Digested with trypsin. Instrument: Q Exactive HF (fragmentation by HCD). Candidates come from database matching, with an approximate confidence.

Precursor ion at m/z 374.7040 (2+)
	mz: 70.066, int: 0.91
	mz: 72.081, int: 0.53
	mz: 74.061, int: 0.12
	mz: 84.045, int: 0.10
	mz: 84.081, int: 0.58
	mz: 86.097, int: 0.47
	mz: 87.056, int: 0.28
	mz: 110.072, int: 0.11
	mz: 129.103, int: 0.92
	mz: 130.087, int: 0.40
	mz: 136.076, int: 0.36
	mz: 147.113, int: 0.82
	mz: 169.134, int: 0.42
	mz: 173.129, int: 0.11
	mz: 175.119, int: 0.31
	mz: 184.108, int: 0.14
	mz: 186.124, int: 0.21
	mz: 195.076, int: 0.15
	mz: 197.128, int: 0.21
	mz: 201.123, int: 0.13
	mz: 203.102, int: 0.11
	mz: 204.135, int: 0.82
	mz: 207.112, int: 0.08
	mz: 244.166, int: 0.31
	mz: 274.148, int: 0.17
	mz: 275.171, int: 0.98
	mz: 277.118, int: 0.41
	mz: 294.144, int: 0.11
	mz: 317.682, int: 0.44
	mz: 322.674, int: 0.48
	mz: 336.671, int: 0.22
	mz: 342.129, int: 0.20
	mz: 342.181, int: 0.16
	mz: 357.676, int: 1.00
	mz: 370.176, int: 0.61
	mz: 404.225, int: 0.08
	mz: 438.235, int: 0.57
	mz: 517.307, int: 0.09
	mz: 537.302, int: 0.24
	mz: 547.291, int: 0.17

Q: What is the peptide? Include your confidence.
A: {"NPVYAGK": 0.99}

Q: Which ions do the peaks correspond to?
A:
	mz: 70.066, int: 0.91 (immonium P)
	mz: 72.081, int: 0.53 (immonium V)
	mz: 74.061, int: 0.12 (unknown)
	mz: 84.045, int: 0.10 (unknown)
	mz: 84.081, int: 0.58 (immonium K-NH3)
	mz: 86.097, int: 0.47 (unknown)
	mz: 87.056, int: 0.28 (a1)
	mz: 110.072, int: 0.11 (unknown)
	mz: 129.103, int: 0.92 (y1-H2O)
	mz: 130.087, int: 0.40 (y1-NH3)
	mz: 136.076, int: 0.36 (immonium Y)
	mz: 147.113, int: 0.82 (y1)
	mz: 169.134, int: 0.42 (int. PV-CO)
	mz: 173.129, int: 0.11 (unknown)
	mz: 175.119, int: 0.31 (unknown)
	mz: 184.108, int: 0.14 (a2)
	mz: 186.124, int: 0.21 (y2-H2O)
	mz: 195.076, int: 0.15 (b2-NH3)
	mz: 197.128, int: 0.21 (int. PV)
	mz: 201.123, int: 0.13 (unknown)
	mz: 203.102, int: 0.11 (unknown)
	mz: 204.135, int: 0.82 (y2)
	mz: 207.112, int: 0.08 (unknown)
	mz: 244.166, int: 0.31 (unknown)
	mz: 274.148, int: 0.17 (unknown)
	mz: 275.171, int: 0.98 (y3)
	mz: 277.118, int: 0.41 (unknown)
	mz: 294.144, int: 0.11 (b3-NH3)
	mz: 317.682, int: 0.44 (y6^2)
	mz: 322.674, int: 0.48 (unknown)
	mz: 336.671, int: 0.22 (unknown)
	mz: 342.129, int: 0.20 (unknown)
	mz: 342.181, int: 0.16 (unknown)
	mz: 357.676, int: 1.00 (unknown)
	mz: 370.176, int: 0.61 (unknown)
	mz: 404.225, int: 0.08 (unknown)
	mz: 438.235, int: 0.57 (y4)
	mz: 517.307, int: 0.09 (unknown)
	mz: 537.302, int: 0.24 (y5)
	mz: 547.291, int: 0.17 (unknown)

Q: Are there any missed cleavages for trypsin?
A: No missed sites.

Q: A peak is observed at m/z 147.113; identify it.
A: The identity of the m/z 147.113 peak is y1: the last residue (K), charge 1+.